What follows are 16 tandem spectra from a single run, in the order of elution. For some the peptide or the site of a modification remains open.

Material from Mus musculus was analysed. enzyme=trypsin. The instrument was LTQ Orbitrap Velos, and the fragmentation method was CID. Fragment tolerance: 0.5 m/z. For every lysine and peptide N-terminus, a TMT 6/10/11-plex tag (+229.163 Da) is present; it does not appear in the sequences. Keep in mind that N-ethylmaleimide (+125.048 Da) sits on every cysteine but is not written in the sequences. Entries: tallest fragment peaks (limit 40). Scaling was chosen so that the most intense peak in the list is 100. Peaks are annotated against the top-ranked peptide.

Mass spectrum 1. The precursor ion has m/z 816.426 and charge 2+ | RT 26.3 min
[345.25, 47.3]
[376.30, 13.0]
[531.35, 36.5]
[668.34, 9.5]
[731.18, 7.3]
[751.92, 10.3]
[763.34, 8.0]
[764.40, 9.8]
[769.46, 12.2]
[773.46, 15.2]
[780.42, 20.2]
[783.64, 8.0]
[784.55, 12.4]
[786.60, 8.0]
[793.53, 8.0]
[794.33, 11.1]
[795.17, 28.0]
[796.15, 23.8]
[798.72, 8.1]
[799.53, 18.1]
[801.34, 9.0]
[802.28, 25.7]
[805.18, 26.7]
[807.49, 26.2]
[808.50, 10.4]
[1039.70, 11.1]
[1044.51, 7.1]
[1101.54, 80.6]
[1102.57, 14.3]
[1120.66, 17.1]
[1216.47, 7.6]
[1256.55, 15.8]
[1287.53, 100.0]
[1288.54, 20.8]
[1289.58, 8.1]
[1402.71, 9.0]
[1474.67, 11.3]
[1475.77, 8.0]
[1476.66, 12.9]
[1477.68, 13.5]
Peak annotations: 376.30 y1 +K; 668.34 y3 +YE; 769.46 y4 +T; 1044.51 y7 +GFA; 1101.54 y8 +G; 1216.47 y9 +D; 1287.53 y10 +A; 345.25 b1 +N(deam); 531.35 b3 +AD; 1256.55 b10; 764.40 a6; 807.49 p-H2O 2+; 1102.57 y8 iso1; 1288.54 y10 iso1
Peptide call: N(deam)ADGGFATYEK
Assignment confidence: 0.98
Close rivals: -

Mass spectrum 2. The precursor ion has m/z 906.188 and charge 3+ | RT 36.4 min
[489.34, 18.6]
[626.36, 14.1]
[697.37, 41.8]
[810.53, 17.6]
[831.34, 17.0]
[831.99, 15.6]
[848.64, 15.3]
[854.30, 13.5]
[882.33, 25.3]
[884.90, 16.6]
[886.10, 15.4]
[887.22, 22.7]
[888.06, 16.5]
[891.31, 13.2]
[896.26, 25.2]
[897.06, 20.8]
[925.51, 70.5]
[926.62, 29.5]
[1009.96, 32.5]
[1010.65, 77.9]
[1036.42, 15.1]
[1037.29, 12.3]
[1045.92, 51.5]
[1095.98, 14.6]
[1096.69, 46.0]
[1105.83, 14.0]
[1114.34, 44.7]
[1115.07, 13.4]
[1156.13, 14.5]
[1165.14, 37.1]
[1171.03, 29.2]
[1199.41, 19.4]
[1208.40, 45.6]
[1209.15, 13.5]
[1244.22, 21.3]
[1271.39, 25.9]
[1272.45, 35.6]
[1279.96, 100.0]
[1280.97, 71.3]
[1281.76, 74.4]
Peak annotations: 489.34 y2 +LK; 925.51 y6; 1009.96 y15 2+; 1045.92 y16 2+ +A; 1095.98 y17 2+ +T; 1165.14 y18 2+ +H; 1208.40 y19 2+ +S; 626.36 b4; 697.37 b5 +A; 1281.76 b10; 831.34 b13 2+ +SHR; 896.26 b14 2+ +E; 1114.34 b18 2+; 1171.03 b19 2+ +L; 810.53 y5-H2O; 887.22 b14-H2O 2+; 926.62 y6 iso1
Peptide call: ASHTAPQVLFSHREPPLELK picked at isotope +1
Assignment confidence: 0.98
Close rivals: -

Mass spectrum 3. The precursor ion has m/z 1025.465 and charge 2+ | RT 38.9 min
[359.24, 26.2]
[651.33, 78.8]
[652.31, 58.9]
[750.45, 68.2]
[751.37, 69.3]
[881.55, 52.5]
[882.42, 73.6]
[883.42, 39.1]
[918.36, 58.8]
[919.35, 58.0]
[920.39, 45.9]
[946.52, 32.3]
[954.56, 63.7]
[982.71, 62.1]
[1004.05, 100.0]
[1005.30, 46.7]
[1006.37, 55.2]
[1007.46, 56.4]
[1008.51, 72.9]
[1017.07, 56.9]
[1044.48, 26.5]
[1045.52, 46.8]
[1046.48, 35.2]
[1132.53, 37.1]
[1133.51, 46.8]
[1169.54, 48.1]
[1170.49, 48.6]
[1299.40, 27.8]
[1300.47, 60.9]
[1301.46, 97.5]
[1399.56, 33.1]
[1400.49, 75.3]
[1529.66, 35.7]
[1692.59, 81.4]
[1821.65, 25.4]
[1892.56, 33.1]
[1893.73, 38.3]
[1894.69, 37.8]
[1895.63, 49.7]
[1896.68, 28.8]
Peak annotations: 918.36 y7; 1005.30 y8 +S; 1299.40 y10 +MY; 359.24 b1 +E; 651.33 b3 +YE; 750.45 b4 +V; 881.55 b5 +M; 1044.48 b6 +Y
Peptide call: EYEVMYSPSCETTR picked at isotope +1
Assignment confidence: 0.90
Close rivals: -

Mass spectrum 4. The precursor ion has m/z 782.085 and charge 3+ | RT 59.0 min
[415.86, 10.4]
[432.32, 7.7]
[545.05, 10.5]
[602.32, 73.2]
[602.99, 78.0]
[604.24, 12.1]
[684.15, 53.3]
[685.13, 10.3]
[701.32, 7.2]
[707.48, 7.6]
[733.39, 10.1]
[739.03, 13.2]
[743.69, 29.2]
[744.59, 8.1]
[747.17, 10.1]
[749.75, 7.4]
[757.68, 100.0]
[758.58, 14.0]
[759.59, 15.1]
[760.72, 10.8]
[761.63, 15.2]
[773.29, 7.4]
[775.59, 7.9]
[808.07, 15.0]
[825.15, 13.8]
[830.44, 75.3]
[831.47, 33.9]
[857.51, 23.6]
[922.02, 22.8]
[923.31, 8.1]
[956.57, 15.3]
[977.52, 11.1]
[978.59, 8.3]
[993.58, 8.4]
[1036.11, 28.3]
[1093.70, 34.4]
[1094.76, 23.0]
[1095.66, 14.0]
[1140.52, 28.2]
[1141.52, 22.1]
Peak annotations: 733.39 y3 +ECK; 830.44 y4 +P; 415.86 y4 2+; 977.52 y5 +F; 1140.52 y6 +Y; 432.32 b3 2+ +EKF; 545.05 b5 2+ +PQ; 602.32 b6 2+ +D; 684.15 b7 2+ +Y; 757.68 b8 2+ +F; 831.47 y4 iso1; 978.59 y5 iso1; 1141.52 y6 iso1
Peptide call: EKFPQDYFPECK picked at isotope +1
Assignment confidence: 0.99
Close rivals: -

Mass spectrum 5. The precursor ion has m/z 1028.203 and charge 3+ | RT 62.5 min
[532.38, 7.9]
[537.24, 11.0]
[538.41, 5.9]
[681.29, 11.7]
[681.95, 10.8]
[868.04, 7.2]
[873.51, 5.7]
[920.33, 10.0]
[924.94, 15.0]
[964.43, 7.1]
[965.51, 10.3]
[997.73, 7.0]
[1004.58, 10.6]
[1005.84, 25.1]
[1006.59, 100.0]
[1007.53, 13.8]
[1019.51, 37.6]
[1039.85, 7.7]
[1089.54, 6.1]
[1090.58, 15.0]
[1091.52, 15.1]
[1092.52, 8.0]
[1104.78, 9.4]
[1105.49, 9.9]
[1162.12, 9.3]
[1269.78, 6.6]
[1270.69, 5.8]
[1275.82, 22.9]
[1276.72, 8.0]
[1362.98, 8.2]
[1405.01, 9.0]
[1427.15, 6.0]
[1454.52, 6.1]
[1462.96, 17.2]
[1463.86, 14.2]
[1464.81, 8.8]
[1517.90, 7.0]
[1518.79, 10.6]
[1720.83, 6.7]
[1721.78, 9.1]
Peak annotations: 532.38 y4; 873.51 y7 +LID; 537.24 y9 2+ +AQ; 1720.83 y15; 1039.85 y16 2+ +K; 1269.78 y20 2+; 1362.98 y22 2+ +GE; 1004.58 b7; 681.29 b8 2+ +K; 1005.84 b14 2+; 1105.49 b16 2+ +AQ; 1275.82 b19 2+ +LID; 1405.01 b21 2+ +EE; 1454.52 b22 2+ +V
Peptide call: QGETMVEKPYSEATAQLIDEEVR picked at isotope +1
Assignment confidence: 0.85
Close rivals: -

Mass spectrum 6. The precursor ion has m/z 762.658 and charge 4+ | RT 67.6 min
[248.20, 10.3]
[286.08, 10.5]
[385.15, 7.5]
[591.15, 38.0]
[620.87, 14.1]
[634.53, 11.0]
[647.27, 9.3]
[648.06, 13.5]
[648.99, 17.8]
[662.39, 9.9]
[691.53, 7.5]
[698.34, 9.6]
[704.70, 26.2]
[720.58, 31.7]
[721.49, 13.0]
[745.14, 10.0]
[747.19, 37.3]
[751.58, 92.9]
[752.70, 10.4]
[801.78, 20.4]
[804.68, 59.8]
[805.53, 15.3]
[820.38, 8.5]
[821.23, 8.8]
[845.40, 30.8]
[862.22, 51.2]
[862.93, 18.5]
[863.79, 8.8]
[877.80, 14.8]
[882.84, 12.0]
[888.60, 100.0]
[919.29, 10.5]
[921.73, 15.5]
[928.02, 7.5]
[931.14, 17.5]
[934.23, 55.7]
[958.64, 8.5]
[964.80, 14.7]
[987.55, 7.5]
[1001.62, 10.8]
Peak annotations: 591.15 y6 2+; 704.70 y8 2+ +NI; 804.68 y10 2+ +AE; 862.22 y11 2+ +D; 620.87 y12 3+ +H; 987.55 b6; 720.58 b10 2+; 820.38 b12 2+ +AE; 877.80 b13 2+ +N; 934.23 b14 2+ +I; 921.73 y12-H2O 2+; 747.19 b11-H2O 2+
Peptide call: CGVEMLSLHDAENIGKENFK picked at isotope +1
Assignment confidence: 0.85
Close rivals: -

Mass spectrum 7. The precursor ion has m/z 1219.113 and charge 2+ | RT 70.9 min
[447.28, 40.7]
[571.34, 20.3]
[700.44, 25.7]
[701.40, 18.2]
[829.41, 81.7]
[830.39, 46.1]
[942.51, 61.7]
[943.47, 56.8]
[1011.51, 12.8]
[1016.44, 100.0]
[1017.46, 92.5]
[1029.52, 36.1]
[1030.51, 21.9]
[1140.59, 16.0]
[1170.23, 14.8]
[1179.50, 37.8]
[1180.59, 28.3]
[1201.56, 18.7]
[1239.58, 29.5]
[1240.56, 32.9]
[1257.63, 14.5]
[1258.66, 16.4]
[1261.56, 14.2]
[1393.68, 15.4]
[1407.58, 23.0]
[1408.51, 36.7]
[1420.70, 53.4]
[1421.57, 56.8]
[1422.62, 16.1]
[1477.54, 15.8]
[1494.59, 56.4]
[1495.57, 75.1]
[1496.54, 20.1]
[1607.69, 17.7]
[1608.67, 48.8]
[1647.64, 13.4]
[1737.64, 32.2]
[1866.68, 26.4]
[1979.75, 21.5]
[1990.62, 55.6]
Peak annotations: 447.28 y2 +AK; 1016.44 y7; 1179.50 y8 +Y; 1407.58 y9 +C; 1494.59 y10 +S; 1607.69 y11 +I; 571.34 b3 +EVL; 700.44 b4 +E; 829.41 b5 +E; 942.51 b6 +I; 1029.52 b7 +S; 1257.63 b8 +C; 1420.70 b9 +Y; 1477.54 y10-NH3; 1011.51 b7-H2O; 1239.58 b8-H2O; 830.39 b5 iso1; 1030.51 b7 iso1; 1180.59 y8 iso1; 1421.57 b9 iso1
Peptide call: EVLEEISCYPENNDAK picked at isotope +1
Assignment confidence: 0.95
Close rivals: -

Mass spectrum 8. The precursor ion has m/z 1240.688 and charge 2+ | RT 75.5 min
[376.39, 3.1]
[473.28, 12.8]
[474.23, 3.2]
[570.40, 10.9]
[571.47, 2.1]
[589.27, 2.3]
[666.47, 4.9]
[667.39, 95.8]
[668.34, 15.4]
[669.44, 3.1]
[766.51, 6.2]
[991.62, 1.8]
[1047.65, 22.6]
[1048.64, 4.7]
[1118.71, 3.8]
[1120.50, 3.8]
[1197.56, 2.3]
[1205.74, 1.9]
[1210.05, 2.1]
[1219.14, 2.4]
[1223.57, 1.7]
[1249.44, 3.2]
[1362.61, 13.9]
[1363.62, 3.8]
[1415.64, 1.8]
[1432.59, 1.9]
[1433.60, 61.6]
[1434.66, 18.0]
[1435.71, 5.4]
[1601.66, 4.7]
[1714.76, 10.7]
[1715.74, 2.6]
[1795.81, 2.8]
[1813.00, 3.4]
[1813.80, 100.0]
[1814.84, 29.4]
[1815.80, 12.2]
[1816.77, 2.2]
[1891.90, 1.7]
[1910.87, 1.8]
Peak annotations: 376.39 y1 +K; 473.28 y2 +P; 570.40 y3 +P; 667.39 y4 +P; 766.51 y5 +V; 1047.65 y8 +PAL; 1118.71 y9 +A; 474.23 b2 +ED; 589.27 b3 +D; 1120.50 b8; 1249.44 b9 +E; 1362.61 b10 +L; 1433.60 b11 +A; 1601.66 b13 +PA; 1714.76 b14 +L; 1813.80 b15 +V; 1910.87 b16 +P; 1415.64 b11-H2O; 1795.81 b15-H2O; 571.47 y3 iso1; 668.34 y4 iso1; 1048.64 y8 iso1; 1363.62 b10 iso1; 1434.66 b11 iso1; 1715.74 b14 iso1; 1814.84 b15 iso1
Peptide call: EDDVTTTEELAPALVPPPK
Assignment confidence: 0.99
Close rivals: -

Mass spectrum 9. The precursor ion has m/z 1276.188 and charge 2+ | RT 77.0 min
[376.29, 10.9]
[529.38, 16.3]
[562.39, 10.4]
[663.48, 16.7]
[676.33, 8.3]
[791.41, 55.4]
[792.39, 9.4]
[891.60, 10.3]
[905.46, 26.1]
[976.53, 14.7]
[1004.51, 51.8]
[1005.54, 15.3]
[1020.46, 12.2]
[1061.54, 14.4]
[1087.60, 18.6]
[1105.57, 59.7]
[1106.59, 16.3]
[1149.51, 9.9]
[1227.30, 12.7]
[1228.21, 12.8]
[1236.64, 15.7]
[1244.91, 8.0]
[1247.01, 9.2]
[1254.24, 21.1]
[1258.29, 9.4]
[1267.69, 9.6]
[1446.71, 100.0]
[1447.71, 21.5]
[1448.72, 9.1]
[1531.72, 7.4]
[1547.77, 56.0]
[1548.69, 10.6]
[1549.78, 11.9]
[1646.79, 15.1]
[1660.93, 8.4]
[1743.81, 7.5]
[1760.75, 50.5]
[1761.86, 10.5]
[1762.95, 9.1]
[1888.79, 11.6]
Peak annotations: 376.29 y1 +K; 562.39 y3 +SV; 663.48 y4 +T; 891.60 y6 +EV; 1020.46 y7 +E; 1149.51 y8 +E; 1236.64 y9 +S; 1446.71 y11 +PL; 1547.77 y12 +T; 1646.79 y13 +V; 1760.75 y14 +N; 529.38 b3 +VAE; 676.33 b4 +F; 791.41 b5 +N(deam); 905.46 b6 +N; 1004.51 b7 +V; 1105.57 b8 +T; 1531.72 b12; 1660.93 b13 +E; 1888.79 b15 +EV; 1743.81 y14-NH3; 1087.60 b8-H2O; 976.53 a7; 792.39 b5 iso1; 1005.54 b7 iso1; 1106.59 b8 iso1; 1447.71 y11 iso1; 1548.69 y12 iso1; 1761.86 y14 iso1
Peptide call: VAEFN(deam)NVTPLSEEEVTSVK
Assignment confidence: 0.85
Close rivals: VAEFNN(deam)VTPLSEEEVTSVK, 0.15

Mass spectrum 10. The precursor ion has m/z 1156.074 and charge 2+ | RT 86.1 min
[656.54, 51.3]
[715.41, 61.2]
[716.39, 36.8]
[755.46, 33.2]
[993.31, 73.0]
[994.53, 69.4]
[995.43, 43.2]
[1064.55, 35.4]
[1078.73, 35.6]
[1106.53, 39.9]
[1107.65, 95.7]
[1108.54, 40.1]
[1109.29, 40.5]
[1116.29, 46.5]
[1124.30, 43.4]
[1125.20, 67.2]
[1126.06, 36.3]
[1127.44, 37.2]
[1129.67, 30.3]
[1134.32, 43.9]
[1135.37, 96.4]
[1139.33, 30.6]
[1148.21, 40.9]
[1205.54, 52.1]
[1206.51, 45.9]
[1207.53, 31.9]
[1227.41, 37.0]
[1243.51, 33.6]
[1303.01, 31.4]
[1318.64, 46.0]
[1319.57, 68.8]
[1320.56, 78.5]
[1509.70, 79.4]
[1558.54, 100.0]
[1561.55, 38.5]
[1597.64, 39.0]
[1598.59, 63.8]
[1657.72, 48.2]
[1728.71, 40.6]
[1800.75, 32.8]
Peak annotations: 1205.54 y10; 1318.64 y11 +L; 715.41 b5; 993.31 y8 or b7; 1106.53 y9 or b8; 716.39 b5 iso1; 1206.51 y10 iso1
Peptide call: VALSDYDLVLAEDEEMNR
Assignment confidence: 0.50
Close rivals: -

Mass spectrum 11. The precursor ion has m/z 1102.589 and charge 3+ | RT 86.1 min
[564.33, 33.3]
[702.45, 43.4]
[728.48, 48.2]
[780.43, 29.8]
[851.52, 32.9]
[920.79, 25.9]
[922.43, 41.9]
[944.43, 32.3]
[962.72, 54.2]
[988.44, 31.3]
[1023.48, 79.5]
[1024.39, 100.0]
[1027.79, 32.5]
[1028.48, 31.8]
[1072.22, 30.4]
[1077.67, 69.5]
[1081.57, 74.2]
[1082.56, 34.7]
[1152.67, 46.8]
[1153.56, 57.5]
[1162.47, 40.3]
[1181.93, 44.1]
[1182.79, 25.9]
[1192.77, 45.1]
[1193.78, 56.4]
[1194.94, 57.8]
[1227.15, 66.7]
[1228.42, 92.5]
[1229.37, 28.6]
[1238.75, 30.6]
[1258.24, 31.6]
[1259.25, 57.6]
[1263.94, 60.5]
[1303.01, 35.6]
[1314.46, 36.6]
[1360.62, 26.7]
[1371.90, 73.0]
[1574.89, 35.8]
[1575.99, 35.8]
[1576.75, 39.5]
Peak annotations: 564.33 y3 +TSK; 780.43 y5 +TD; 851.52 y6 +A; 922.43 y7 +A; 1152.67 y9 +TE; 1153.56 y17 2+; 1181.93 y18 2+ +G; 1303.01 y20 2+ +EL; 1360.62 y21 2+ +D; 702.45 b4; 944.43 b6 +EL; 728.48 b9 2+ +GPK; 962.72 b13 2+; 1028.48 b14 2+ +M; 1077.67 b15 2+ +V; 1192.77 b17 2+ +TE; 1228.42 b18 2+ +A; 1263.94 b19 2+ +A; 1314.46 b20 2+ +T; 1371.90 b21 2+ +D
Peptide call: EVEDELGPKPQ(deam)LEMVTEAATDTSK
Assignment confidence: 0.90
Close rivals: -

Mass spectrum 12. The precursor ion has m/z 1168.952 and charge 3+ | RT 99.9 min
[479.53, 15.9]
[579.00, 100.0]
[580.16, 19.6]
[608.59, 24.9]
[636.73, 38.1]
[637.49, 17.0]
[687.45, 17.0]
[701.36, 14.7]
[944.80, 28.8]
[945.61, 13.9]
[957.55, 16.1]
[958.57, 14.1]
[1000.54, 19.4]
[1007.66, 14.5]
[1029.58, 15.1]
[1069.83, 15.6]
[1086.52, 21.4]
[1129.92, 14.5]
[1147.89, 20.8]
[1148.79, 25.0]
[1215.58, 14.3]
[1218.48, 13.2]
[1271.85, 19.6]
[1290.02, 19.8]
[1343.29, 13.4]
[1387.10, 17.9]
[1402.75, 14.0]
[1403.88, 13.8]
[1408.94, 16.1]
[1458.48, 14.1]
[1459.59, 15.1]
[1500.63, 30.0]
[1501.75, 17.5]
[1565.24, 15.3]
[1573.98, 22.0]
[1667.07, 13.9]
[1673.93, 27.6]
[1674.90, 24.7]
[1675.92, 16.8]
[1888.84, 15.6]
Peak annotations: 687.45 y4; 579.00 y10 2+; 1271.85 y11 +D; 636.73 y11 2+; 1500.63 y14 +GGD; 944.80 y19 2+; 1029.58 y21 2+ +AV; 957.55 b8; 479.53 b8 2+; 1086.52 b9 +E; 1215.58 b10 +E; 608.59 b10 2+; 1408.94 b29 2+; 1501.75 y14 iso1
Peptide call: GAQTGTLVEEMVAVASGTAGGDDGGAAGRPLTK picked at isotope +2
Assignment confidence: 0.90
Close rivals: -

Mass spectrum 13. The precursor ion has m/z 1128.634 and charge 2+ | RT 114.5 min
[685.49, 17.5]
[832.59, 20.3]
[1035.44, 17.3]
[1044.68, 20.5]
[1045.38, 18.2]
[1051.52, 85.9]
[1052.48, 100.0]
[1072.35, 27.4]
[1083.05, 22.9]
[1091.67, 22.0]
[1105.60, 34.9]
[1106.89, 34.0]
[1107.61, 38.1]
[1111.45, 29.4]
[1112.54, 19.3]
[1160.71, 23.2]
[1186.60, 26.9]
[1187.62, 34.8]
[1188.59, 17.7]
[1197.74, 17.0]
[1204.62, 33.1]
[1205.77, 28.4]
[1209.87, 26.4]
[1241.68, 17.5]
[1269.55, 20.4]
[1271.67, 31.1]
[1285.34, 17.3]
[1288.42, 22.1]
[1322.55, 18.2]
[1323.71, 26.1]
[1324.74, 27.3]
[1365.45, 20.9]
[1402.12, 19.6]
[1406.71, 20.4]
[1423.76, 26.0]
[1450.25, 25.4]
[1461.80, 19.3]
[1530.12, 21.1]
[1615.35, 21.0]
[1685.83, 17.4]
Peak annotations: 1051.52 y7; 1322.55 y10 +GTI; 1423.76 y11 +T; 685.49 b4; 832.59 b5 +F; 1091.67 b8 +TGT; 1204.62 b9 +I; 1406.71 y11-NH3; 1186.60 b9-H2O; 1187.62 b9-NH3; 1188.59 b9-NH3 iso1; 1205.77 b9 iso1
Peptide call: DLLNFTGTIPVMYQGK picked at isotope +1
Assignment confidence: 0.80
Close rivals: -

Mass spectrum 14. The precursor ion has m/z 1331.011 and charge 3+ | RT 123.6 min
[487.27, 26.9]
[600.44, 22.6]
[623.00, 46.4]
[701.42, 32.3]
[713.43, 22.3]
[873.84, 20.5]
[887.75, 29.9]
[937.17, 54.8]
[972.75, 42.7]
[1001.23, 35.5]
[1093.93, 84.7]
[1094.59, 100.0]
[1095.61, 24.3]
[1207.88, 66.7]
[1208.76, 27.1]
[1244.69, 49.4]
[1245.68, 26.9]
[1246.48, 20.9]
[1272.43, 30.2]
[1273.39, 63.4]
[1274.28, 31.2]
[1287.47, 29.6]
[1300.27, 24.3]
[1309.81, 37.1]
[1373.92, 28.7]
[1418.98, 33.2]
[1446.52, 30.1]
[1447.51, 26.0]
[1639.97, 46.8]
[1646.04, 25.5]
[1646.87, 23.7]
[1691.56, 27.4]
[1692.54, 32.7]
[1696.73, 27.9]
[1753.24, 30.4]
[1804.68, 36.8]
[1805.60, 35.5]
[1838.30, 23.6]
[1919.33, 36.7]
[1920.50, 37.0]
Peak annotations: 701.42 y6; 1446.52 y12; 1691.56 y14 +NM; 1804.68 y15 +I; 1639.97 y27 2+; 1696.73 y28 2+ +I; 1753.24 y29 2+ +L; 1838.30 y31 2+ +AV; 487.27 b3 +SAV; 600.44 b4 +L; 713.43 b5 +I; 1244.69 b8 +SSK; 623.00 b8 2+; 937.17 b13 2+; 972.75 b14 2+ +A; 1001.23 b15 2+ +G; 1094.59 b17 2+ +AD; 1207.88 b19 2+ +IN; 1273.39 b20 2+ +M; 1646.04 b26 2+; 887.75 b12 2+ or b7; 1245.68 b8 iso1; 1447.51 y12 iso1; 1692.54 y14 iso1; 1805.60 y15 iso1
Peptide call: SAVLISSKPGCFVAGADINMLSS(fo)CTTPQEATR
Assignment confidence: 0.15
Close rivals: SAVLISSKPGCFVAGADINMLSSCTT(fo)PQEATR, 0.10; SAVLISSKPGCFVAGADINMLSSCT(fo)TPQEATR, 0.10

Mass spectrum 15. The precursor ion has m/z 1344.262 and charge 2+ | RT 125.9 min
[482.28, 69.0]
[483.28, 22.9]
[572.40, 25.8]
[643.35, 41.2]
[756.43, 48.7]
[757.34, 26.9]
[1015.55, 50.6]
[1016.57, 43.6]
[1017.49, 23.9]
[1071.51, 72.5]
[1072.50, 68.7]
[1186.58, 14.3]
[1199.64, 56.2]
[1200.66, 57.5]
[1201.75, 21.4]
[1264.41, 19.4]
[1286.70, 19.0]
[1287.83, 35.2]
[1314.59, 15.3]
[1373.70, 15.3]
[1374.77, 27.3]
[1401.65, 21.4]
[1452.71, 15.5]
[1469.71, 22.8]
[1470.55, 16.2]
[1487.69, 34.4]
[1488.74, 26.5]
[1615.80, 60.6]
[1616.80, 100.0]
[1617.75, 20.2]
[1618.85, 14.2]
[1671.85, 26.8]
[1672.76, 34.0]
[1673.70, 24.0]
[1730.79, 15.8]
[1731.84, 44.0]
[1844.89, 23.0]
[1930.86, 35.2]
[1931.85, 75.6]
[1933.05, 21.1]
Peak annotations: 482.28 y4; 1015.55 y9; 1199.64 y11 +PS; 1286.70 y12 +S; 1373.70 y13 +S; 1615.80 y15 +NQ; 1730.79 y16 +D; 1930.86 y18 +SL; 572.40 b3 +DNL; 643.35 b4 +A; 756.43 b5 +I; 1071.51 b8 +SLD; 1487.69 b12; 1671.85 b14 +PS; 1469.71 b12-H2O; 483.28 y4 iso1; 757.34 b5 iso1; 1470.55 b12-H2O iso1; 1488.74 b12 iso1; 1672.76 b14 iso1
Peptide call: DNLAISLDNQSSPSPPLLIPPLR picked at isotope +1
Assignment confidence: 0.55
Close rivals: DNLAISLDN(deam)QSSPSPPLLIPPLR, 0.30

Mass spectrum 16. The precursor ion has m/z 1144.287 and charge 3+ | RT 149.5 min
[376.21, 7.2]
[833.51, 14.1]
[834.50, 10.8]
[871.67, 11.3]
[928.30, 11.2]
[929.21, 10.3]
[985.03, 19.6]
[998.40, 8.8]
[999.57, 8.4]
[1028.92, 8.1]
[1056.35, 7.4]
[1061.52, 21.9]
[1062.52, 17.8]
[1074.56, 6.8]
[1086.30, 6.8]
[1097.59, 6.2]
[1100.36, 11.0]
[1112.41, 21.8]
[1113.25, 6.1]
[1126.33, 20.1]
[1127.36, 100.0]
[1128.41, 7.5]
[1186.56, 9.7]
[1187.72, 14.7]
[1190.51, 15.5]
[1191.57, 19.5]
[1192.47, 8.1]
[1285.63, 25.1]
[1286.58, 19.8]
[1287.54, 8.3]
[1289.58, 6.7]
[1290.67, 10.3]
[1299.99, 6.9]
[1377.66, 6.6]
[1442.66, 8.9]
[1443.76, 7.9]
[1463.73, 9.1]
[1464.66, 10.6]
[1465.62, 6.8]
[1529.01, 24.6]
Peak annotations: 376.21 y1 +K; 833.51 y6; 1061.52 y7 +C; 1190.51 y8 +E; 1289.58 y9 +V; 1463.73 y11 +SS; 998.40 b7; 1186.56 b9 +GM; 1285.63 b10 +V; 871.67 b15 2+; 928.30 b16 2+ +L; 985.03 b17 2+ +I; 1299.99 b22 2+; 1442.66 y25-H2O 2+; 1290.67 b22-H2O 2+; 1062.52 y7 iso1; 1286.58 b10 iso1
Peptide call: VAEQLEVGMVGVNEGLISSVECPFGGVK
Assignment confidence: 0.90
Close rivals: -